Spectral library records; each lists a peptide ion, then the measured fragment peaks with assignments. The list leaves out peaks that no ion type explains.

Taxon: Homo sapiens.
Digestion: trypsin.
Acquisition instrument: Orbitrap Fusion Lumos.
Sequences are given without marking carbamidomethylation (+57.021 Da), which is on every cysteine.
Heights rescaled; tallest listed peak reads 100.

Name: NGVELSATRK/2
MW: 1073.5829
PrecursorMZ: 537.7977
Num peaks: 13
129.102 40 y1-H2O
130.086 16 y1-NH3
144.077 7 a2
147.112 29 y1
172.071 36 b2
254.112 9 b3-NH3
271.140 42 b3
400.184 9 b4
475.299 16 y4
480.775 12 y9²⁺
562.330 44 y5
675.414 42 y6
804.456 100 y7
Estimated confidence: 99%

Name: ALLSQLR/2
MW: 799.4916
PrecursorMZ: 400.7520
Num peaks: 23
101.071 4 immonium Q
157.133 72 a2
158.092 5 y1-NH3
173.128 6 internal LS-CO
175.119 46 y1
183.112 4 internal LS-H2O
185.128 25 b2
199.180 10 internal LL-CO
201.123 16 internal LS
216.098 6 internal SQ
227.175 5 internal LL
242.150 9 internal QL
271.177 9 y2-NH3
288.202 3 y2
311.170 4 internal LSQ-H2O
329.182 4 internal LSQ
416.263 8 y3
486.263 7 y4-NH3
503.293 68 y4
598.366 5 y5-H2O
599.355 6 y5-NH3
616.377 100 y5
729.454 5 y6
Estimated confidence: 99%

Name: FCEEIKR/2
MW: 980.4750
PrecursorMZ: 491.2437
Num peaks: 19
102.054 2 immonium E
120.080 75 immonium F
133.042 3 immonium C(cam)
175.118 30 y1
280.109 7 a2
290.078 5 internal CE
303.213 14 y2
308.105 23 b2
328.686 4 y5-H2O²⁺
408.705 4 y6-H2O²⁺
416.296 11 y3
417.708 49 y6²⁺
437.150 4 b3
482.731 98 p-NH3²⁺
545.339 30 y4
566.188 6 b4
656.370 8 y5-H2O
674.381 100 y5
834.409 51 y6
Estimated confidence: 99%

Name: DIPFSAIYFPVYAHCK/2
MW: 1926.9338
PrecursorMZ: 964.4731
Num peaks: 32
197.128 4 internal PV
201.123 32 a2
209.103 3 internal AH
217.133 52 internal PF-CO
229.118 10 b2
245.128 41 internal PF
289.135 4 y2-H2O
298.095 9 internal HC
307.144 22 y2
314.149 21 internal PFS-H2O
326.171 9 b3
332.160 42 internal PFS
369.133 4 internal AHC
372.164 9 internal YAH
403.197 52 internal PFSA
431.228 10 internal PVYA
444.202 50 y3
515.240 29 y4
516.280 19 internal PFSAI
613.303 12 b6-H2O
631.308 13 b6
678.303 34 y5
728.324 7 internal PVYAHC
777.374 6 y6
850.425 10 y14²⁺
874.424 100 y7
1021.491 54 y8
1184.553 81 y9
1297.638 35 y10
1368.673 19 y11
1455.705 30 y12
1699.832 8 y14
Estimated confidence: 99%

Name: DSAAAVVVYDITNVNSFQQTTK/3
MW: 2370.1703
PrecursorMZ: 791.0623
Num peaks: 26
171.149 14 internal VV-CO
185.055 31 b2-H2O
199.144 26 internal VV
216.098 11 internal TN
248.160 11 y2
256.092 74 b3-H2O
274.103 29 b3
345.141 48 b4
349.208 14 y3
378.166 26 internal VYD
398.169 18 b5-H2O
416.177 66 b5
460.244 11 y4-NH3
477.269 16 y4
497.236 17 b6-H2O
515.245 49 b6
605.325 22 y5
614.312 28 b7
752.386 15 y6
839.421 37 y7
936.450 22 y8-NH3
953.468 100 y8
1052.526 23 y9
1166.585 33 y10
1250.593 19 y11-NH3
1267.626 57 y11
Estimated confidence: 99%

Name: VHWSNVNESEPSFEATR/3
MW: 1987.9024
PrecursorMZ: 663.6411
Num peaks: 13
175.119 12 y1
216.096 7 internal NE-CO
237.134 19 b2
244.092 10 internal NE
404.204 19 y7²⁺
624.290 11 b5
710.343 16 y6
723.355 20 b6
807.399 100 y7
837.401 10 b7
936.429 9 y8
1023.478 17 y9
1566.686 9 y14
Estimated confidence: 99%